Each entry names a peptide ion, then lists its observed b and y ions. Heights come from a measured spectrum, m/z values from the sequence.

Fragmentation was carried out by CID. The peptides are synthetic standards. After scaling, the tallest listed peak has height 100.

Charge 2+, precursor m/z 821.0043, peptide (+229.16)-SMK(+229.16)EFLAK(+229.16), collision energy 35
[317.2022, 13] <b1+>
[376.2757, 66] <y1+>
[447.3128, 55] <y2+>
[448.2427, 14] <b2+>
[467.7752, 15] <b4++>
[541.3094, 25] <b5++>
[560.3969, 41] <y3+>
[597.8515, 31] <b6++>
[633.3701, 29] <b7++>
[662.9068, 39] <y7++>
[707.4653, 100] <y4+>
[805.5006, 56] <b3+>
[836.5079, 41] <y5+>
[934.5432, 84] <b4+>
[1081.6116, 56] <b5+>
[1193.7659, 22] <y6+>
[1194.6957, 84] <b6+>
[1265.7328, 69] <b7+>
[1324.8063, 18] <y7+>

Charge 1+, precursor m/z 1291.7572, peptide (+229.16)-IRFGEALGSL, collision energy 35
[499.3554, 12] <b2+>
[646.4238, 5] <b3+>
[703.4453, 14] <b4+>
[793.4091, 1] <y8+>
[832.4879, 100] <b5+>
[903.5250, 11] <b6+>
[949.5101, 11] <y9+>
[1016.6090, 12] <b7+>
[1073.6305, 14] <b8+>
[1160.6625, 42] <b9+>

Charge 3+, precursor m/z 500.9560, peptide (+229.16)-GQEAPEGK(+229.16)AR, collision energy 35
[175.1190, 7] <y1+>
[246.1561, 3] <y2+>
[287.1917, 3] <b1+>
[330.7213, 66] <y4++>
[395.2426, 3] <y5++>
[415.2502, 13] <b2+>
[443.7690, 19] <y6++>
[479.2876, 100] <y7++>
[543.8089, 4] <y8++>
[544.2928, 55] <b3+>
[603.4139, 1] <y3+>
[607.8382, 4] <y9++>
[615.3300, 29] <b4+>
[628.3560, 16] <b8++>
[660.4354, 4] <y4+>
[663.8745, 29] <b9++>
[712.3827, 3] <b5+>
[789.4780, 1] <y5+>
[841.4253, 15] <b6+>
[886.5308, 5] <y6+>
[957.5679, 1] <y7+>

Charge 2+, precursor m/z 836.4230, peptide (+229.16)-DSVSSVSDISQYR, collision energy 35
[338.1823, 2] <y2+>
[345.1971, 16] <b1+>
[432.2292, 13] <b2+>
[466.2408, 1] <y3+>
[531.2976, 13] <b3+>
[553.2729, 7] <y4+>
[618.3297, 10] <b4+>
[666.3569, 100] <y5+>
[705.3616, 10] <b5+>
[781.3839, 5] <y6+>
[804.4301, 20] <b6+>
[868.4159, 12] <y7+>
[891.4621, 5] <b7+>
[967.4843, 6] <y8+>
[1006.4890, 86] <b8+>
[1054.5164, 9] <y9+>
[1119.5731, 12] <b9+>
[1141.5483, 26] <y10+>
[1206.6051, 4] <b10+>
[1240.6168, 7] <y11+>
[1327.6488, 21] <y12+>
[1334.6637, 5] <b11+>
[1497.7271, 5] <b12+>

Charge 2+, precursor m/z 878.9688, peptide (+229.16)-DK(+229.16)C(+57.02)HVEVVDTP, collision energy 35
[345.1971, 4] <b1+>
[549.8101, 6] <b5++>
[614.3314, 19] <b6++>
[663.8657, 21] <b7++>
[702.4550, 1] <b2+>
[706.8739, 1] <y10++>
[713.3998, 25] <b8++>
[770.9133, 100] <b9++>
[821.4372, 36] <b10++>
[862.4857, 3] <b3+>
[999.5446, 1] <b4+>
[1098.6130, 2] <b5+>
[1227.6556, 1] <b6+>
[1412.7405, 2] <y10+>

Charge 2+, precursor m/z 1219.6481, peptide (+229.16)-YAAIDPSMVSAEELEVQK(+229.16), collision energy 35
[376.2757, 3] <y1+>
[393.2336, 8] <b1+>
[464.2707, 13] <b2+>
[504.3343, 5] <y2+>
[535.3077, 20] <b3+>
[603.4027, 7] <y3+>
[648.3918, 13] <b4+>
[732.4453, 4] <y4+>
[763.4188, 100] <b5+>
[845.5294, 4] <y5+>
[947.5035, 3] <b7+>
[974.5720, 5] <y6+>
[1078.5441, 4] <b8+>
[1103.6146, 4] <y7+>
[1174.6517, 5] <y8+>
[1177.6124, 8] <b9+>
[1261.6837, 12] <y9+>
[1264.6445, 2] <b10+>
[1335.6816, 1] <b11+>
[1360.7521, 5] <y10+>
[1464.7242, 2] <b12+>
[1491.7926, 2] <y11+>
[1578.8246, 2] <y12+>
[1593.7668, 2] <b13+>
[1675.8774, 67] <y13+>
[1706.8508, 1] <b14+>
[1790.9043, 9] <y14+>
[1835.8934, 2] <b15+>
[1903.9884, 2] <y15+>
[1934.9619, 2] <b16+>
[1975.0255, 2] <y16+>

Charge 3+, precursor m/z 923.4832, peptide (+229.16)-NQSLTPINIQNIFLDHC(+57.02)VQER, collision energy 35
[304.1616, 1] <y2+>
[344.2131, 3] <b1+>
[414.6927, 9] <y6++>
[432.2201, 7] <y3+>
[472.2717, 9] <b2+>
[528.7482, 5] <y8++>
[531.2885, 10] <y4+>
[559.3038, 9] <b3+>
[602.2824, 10] <y9++>
[658.8244, 4] <y10++>
[672.3878, 30] <b4+>
[691.3192, 25] <y5+>
[715.8459, 7] <y11++>
[773.4355, 100] <b5+>
[779.8752, 3] <y12++>
[828.3781, 50] <y6+>
[836.4172, 10] <y13++>
[870.4882, 4] <b6+>
[893.4387, 12] <y14++>
[943.4050, 39] <y7+>
[949.9807, 1] <y15++>
[983.5723, 31] <b7+>
[998.5071, 18] <y16++>
[1039.5652, 10] <b16++>
[1049.0309, 6] <y17++>
[1056.4891, 36] <y8+>
[1097.6152, 29] <b8+>
[1105.5730, 7] <y18++>
[1119.5806, 11] <b17++>
[1149.0890, 3] <y19++>
[1169.1147, 7] <b18++>
[1203.5575, 70] <y9+>
[1210.6993, 25] <b9+>
[1213.1183, 8] <y20++>
[1233.1440, 9] <b19++>
[1297.6654, 18] <b20++>
[1316.6416, 14] <y10+>
[1338.7579, 9] <b10+>
[1430.6846, 17] <y11+>
[1452.8008, 6] <b11+>
[1558.7430, 8] <y12+>
[1565.8849, 7] <b12+>
[1671.8271, 2] <y13+>
[1712.9532, 2] <b13+>
[1785.8701, 1] <y14+>
[1826.0374, 1] <b14+>
[1941.0643, 4] <b15+>

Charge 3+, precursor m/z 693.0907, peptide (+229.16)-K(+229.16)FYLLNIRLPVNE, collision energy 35
[262.1034, 8] <y2+>
[294.2177, 17] <b1++>
[367.7519, 31] <b2++>
[449.2836, 100] <b3++>
[458.2245, 14] <y4+>
[505.8256, 56] <b4++>
[562.3676, 42] <b5++>
[571.3086, 14] <y5+>
[587.4281, 6] <b1+>
[619.3891, 97] <b6++>
[672.3877, 6] <y11++>
[675.9311, 14] <b7++>
[727.4097, 17] <y6+>
[734.4965, 3] <b2+>
[745.9219, 78] <y12++>
[753.9817, 28] <b8++>
[810.5237, 31] <b9++>
[840.4938, 17] <y7+>
[859.0501, 8] <b10++>
[897.5599, 8] <b3+>
[908.5843, 83] <b11++>
[954.5367, 44] <y8+>
[965.6058, 42] <b12++>
[1010.6439, 6] <b4+>
[1067.6207, 33] <y9+>
[1123.7280, 3] <b5+>
[1180.7048, 17] <y10+>
[1343.7682, 6] <y11+>
[1490.8365, 6] <y12+>

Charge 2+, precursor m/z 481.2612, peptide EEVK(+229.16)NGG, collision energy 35
[247.1037, 51] <y3+>
[259.0925, 30] <b2+>
[302.6844, 8] <y4++>
[352.2186, 43] <y5++>
[358.1609, 38] <b3+>
[415.2345, 100] <b5++>
[416.7399, 22] <y6++>
[443.7452, 89] <b6++>
[604.3616, 89] <y4+>
[703.4300, 46] <y5+>
[715.4188, 100] <b4+>

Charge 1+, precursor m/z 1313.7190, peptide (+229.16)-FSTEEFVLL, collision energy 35
[464.2707, 1] <b2+>
[565.3184, 2] <b3+>
[694.3609, 9] <b4+>
[823.4035, 25] <b5+>
[970.4719, 54] <b6+>
[1069.5403, 100] <b7+>
[1182.6244, 80] <b8+>